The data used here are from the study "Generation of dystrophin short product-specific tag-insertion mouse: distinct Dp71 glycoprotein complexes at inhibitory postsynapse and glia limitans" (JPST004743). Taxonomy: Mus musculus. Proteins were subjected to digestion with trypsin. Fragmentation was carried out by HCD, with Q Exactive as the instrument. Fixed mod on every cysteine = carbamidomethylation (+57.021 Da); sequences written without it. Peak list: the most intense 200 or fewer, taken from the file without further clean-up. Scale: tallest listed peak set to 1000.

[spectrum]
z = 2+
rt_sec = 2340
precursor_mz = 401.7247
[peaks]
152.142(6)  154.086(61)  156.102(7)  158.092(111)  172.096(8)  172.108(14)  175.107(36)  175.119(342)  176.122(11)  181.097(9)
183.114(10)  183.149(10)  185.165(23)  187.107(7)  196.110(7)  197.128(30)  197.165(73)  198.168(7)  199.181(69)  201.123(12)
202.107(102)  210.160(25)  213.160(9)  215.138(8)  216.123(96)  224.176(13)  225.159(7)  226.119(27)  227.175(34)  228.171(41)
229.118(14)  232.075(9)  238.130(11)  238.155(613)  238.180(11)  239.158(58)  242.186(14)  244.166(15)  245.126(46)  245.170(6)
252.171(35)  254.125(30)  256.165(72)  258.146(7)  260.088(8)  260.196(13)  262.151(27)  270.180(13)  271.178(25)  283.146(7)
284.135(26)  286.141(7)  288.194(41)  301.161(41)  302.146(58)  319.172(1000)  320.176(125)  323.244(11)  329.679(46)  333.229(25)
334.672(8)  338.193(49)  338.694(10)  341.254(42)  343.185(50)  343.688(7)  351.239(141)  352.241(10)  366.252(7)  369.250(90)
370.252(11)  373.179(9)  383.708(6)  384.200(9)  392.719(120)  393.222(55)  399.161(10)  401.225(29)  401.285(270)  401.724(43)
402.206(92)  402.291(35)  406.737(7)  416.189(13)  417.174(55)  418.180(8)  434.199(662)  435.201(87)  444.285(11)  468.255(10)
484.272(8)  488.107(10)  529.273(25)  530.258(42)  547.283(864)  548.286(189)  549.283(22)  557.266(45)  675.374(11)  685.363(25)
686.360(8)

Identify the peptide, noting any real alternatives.
(fo)-VKLDGSR
ID confidence: high

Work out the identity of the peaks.
175.119: y1; 262.151: y2; 319.172: y3; 434.199: y4; 547.283: y5; 675.374: y6; 338.193: y6^2+; 256.165: b2; 369.250: b3; 484.272: b4; 158.092: y1-17; 245.126: y2-17; 301.161: y3-18; 302.146: y3-17; 416.189: y4-18; 417.174: y4-17; 529.273: y5-18; 530.258: y5-17; 329.679: y6-17^2+; 238.155: b2-18; 351.239: b3-18; 228.171: a2; 341.254: a3; 392.719: prec-18^2+; 401.724: prec^2+; 201.123: int. LD-28; 229.118: int. LD; 242.186: int. KL; 260.088: int. DGS; 286.141: int. LDG; 176.122: y1 iso1; 239.158: b2-18 iso1; 320.176: y3 iso1; 338.694: y6^2+ iso1; 352.241: b3-18 iso1; 370.252: b3 iso1; 393.222: prec-18^2+ iso1; 418.180: y4-17 iso1; 435.201: y4 iso1; 548.286: y5 iso1